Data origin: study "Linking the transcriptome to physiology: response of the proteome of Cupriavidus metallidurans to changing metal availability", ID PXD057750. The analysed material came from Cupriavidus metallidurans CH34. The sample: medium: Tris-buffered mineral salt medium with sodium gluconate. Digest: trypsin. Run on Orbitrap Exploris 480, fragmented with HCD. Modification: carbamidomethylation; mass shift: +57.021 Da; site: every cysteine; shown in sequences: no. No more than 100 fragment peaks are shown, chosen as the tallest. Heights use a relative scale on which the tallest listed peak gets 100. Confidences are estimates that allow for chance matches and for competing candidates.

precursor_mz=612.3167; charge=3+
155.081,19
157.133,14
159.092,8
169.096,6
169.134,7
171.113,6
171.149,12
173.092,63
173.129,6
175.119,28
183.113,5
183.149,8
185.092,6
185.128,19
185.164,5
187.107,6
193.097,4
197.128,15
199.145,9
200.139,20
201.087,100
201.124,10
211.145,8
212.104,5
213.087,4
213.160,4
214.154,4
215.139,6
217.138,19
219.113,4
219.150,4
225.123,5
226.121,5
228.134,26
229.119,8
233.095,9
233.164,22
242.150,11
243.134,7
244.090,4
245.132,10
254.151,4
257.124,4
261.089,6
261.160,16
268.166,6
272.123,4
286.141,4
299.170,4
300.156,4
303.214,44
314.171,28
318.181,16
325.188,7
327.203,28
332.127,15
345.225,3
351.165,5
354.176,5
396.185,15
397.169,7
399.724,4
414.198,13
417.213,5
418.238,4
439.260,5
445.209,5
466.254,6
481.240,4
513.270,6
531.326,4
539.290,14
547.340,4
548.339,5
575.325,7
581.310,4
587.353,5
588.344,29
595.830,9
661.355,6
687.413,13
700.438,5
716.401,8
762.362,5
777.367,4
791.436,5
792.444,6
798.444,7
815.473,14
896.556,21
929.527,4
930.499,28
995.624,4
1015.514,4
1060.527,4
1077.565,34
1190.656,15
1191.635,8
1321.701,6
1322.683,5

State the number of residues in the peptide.
A total of 16 residues.

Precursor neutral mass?
Take the m/z, subtract 1.00728, multiply what remains by 3, and you get 1833.928 Da.

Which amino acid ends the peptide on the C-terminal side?
Arginine [R].

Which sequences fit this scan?
AELAEMLFDQVGLN[+0.9840]KR
Match probability: 0.99
Competing matches: nothing close

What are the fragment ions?
157.133 LA-CO internal
171.113 GL internal
173.092 a2
175.119 y1
185.128 LA internal
200.139 QV-CO internal
201.087 b2
201.124 LN[+0.9840]-CO internal
215.139 EL-CO internal
217.138 ML-CO internal
225.123 EL-H2O internal
228.134 QV internal
229.119 LN[+0.9840] internal
233.095 EM-CO internal
233.164 LF-CO internal
243.134 EL internal
245.132 ML internal
261.089 EM internal
261.160 LF internal
286.141 GLN[+0.9840] internal
303.214 y2
314.171 b3
332.127 AEM internal
399.724 y7-NH3++
418.238 y3
445.209 LAEM internal
531.326 y4
539.290 y9++
588.344 y5
595.830 y10++
661.355 y11++
687.413 y6
798.444 y7-NH3
815.473 y7
930.499 y8
1060.527 y9-NH3
1077.565 y9
1190.656 y10
1321.701 y11

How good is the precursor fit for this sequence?
The error is -0.7 ppm, given a calculated m/z of 612.3171.

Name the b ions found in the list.
b2 and b3.